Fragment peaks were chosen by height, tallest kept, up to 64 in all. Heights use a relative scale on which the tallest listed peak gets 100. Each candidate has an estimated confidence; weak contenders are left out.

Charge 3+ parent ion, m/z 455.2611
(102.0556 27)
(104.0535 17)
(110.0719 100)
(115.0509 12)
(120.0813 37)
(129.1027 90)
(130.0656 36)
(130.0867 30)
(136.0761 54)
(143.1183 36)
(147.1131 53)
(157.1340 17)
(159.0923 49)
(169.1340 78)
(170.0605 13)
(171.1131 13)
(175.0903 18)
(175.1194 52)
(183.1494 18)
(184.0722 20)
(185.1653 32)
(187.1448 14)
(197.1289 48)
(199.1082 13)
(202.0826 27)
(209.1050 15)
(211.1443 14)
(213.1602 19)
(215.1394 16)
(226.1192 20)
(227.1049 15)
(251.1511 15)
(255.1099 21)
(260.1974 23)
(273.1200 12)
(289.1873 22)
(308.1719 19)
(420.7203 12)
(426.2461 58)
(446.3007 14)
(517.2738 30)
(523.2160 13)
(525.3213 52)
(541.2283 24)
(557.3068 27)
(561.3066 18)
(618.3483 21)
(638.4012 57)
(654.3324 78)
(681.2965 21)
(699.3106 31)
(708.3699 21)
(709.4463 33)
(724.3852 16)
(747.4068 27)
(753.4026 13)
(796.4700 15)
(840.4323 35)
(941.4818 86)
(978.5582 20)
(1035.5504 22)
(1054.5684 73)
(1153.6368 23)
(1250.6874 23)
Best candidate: LPVLTSVHNLDR - 99%
Modifications: none | Chemical formula: C60H102N18O18 | Monoisotopic mass: 1362.7619 Da | Precursor error: -0.3 ppm | Explained intensity: 29% | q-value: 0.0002 | Taxon: Streptomyces rimosus | Measured neutral mass: 1362.761 Da | Residues whose order the peaks leave open: N9-D11
Annotation: 175.1194 is y1; 517.2738 is y4; 654.3324 is y5; 753.4026 is y6; 840.4323 is y7; 420.7203 is y7²⁺; 941.4818 is y8; 1054.5684 is y9; 1153.6368 is y10; 1250.6874 is y11; 211.1443 is b2; 273.1200 is y2-NH3; 183.1494 is a2; 110.0719 is imm. H

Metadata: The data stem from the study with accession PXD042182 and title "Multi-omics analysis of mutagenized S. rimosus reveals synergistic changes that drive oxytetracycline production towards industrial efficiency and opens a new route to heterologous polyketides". Organism: Streptomyces rimosus subsp. rimosus. Sample conditions: material: cells. The proteins underwent trypsin digestion. Recorded on Q Exactive HF. Fragment peaks have been charge-reduced to 1+ wherever their charge could be determined.